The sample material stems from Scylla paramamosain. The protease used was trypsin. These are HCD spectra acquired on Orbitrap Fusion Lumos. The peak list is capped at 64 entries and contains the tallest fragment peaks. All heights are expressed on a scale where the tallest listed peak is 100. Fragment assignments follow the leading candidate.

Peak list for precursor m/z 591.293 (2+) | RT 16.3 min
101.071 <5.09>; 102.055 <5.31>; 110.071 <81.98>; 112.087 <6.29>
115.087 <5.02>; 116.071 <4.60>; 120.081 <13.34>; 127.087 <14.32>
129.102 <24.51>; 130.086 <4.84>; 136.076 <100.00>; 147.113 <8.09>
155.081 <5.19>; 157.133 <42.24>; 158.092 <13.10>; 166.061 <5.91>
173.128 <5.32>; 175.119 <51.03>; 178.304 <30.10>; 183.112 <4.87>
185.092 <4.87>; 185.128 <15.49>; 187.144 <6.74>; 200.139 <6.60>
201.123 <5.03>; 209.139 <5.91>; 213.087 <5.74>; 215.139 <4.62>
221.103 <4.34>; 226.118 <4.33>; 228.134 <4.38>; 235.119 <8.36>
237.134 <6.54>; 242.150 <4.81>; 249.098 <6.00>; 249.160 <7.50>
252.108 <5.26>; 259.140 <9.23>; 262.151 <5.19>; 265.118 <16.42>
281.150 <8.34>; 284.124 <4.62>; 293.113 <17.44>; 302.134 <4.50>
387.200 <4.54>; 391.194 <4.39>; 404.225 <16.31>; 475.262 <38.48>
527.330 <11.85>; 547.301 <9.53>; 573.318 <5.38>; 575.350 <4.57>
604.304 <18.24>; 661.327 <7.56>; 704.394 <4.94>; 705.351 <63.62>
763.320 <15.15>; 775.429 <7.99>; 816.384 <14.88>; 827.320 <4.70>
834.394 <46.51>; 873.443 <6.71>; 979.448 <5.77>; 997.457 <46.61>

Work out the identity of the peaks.
175.119 y1+ +R
404.225 y4+ +GAT
475.262 y5+ +A
604.304 y6+ +E
705.351 y7+ +T
834.394 y8+ +E
997.457 y9+ +Y
185.128 b2+ +AL
158.092 y1-NH3+
259.140 y2-NH3+
387.200 y4-NH3+
816.384 y8-H2O+
979.448 y9-H2O+
157.133 a2+
265.118 int(YE-CO)
284.124 int(TEA-H2O)
293.113 int(YE)
302.134 int(TEA)
102.055 E immonium
112.087 R-NH3 immonium
136.076 Y immonium

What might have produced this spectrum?
ALYETEAGATR
Certainty: very high, 99%
Could also be: n/a

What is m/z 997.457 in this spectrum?
The m/z 997.457 peak is y9+, meaning the last 9 residues (YETEAGATR), charge 1+.

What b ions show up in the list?
b2.

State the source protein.
VWFD domain-containing protein (O3P69_005901, A0AAW0U7J7), residues 5193 to 5203.

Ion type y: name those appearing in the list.
y1, y4, y5, y6, y7, y8 and y9.